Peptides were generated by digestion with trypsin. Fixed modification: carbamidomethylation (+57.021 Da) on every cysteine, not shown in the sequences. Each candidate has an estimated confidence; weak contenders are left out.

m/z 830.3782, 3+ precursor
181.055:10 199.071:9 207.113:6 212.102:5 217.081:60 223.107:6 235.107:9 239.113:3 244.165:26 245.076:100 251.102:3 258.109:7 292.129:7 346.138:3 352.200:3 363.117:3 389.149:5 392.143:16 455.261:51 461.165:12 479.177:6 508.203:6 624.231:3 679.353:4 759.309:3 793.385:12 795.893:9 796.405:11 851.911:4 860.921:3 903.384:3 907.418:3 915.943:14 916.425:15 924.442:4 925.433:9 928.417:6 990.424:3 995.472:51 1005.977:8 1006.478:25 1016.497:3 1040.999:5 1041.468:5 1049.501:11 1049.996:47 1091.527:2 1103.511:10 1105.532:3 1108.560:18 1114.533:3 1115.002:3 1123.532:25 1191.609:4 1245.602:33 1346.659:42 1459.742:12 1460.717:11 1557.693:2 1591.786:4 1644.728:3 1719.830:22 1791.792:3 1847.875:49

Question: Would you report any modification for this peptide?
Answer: No reportable modification.

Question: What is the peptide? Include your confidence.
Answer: DEFSYQEMITHLAMNSHPNPK, very strong

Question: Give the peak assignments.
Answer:
y(2) 244.165
y(4) 455.261
y(6) 679.353
y(7) 793.385
y(8) 924.442
y(9) 995.472
y(10) 1108.560
y(11) 1245.602
y(12) 1346.659
y(13) 1459.742
y(14)++ 795.893
y(15) 1719.830
y(16) 1847.875
y(17)++ 1005.977
y(18)++ 1049.501
b(2) 245.076
b(3) 392.143
b(4) 479.177
y(8)-NH3 907.418
y(10)-NH3 1091.527
y(15)-NH3++ 851.911
y(16)-NH3++ 915.943
b(4)-H2O 461.165
b(5)-H2O 624.231
a(2) 217.081
FS-CO internal 207.113
PN internal 212.102
SY-CO internal 223.107
FS internal 235.107
TH internal 239.113
SY internal 251.102
QE internal 258.109
YQ internal 292.129
ITH internal 352.200
QEM internal 389.149
SYQE internal 508.203

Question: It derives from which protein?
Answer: PABS domain-containing protein (SMACR_06606, A0A8S8ZQ55), residues 68 to 88.

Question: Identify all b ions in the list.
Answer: b2, b3 and b4.

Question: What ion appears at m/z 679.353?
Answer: Identity of m/z 679.353: y(6) - the last 6 residues (SHPNPK), charge 1+.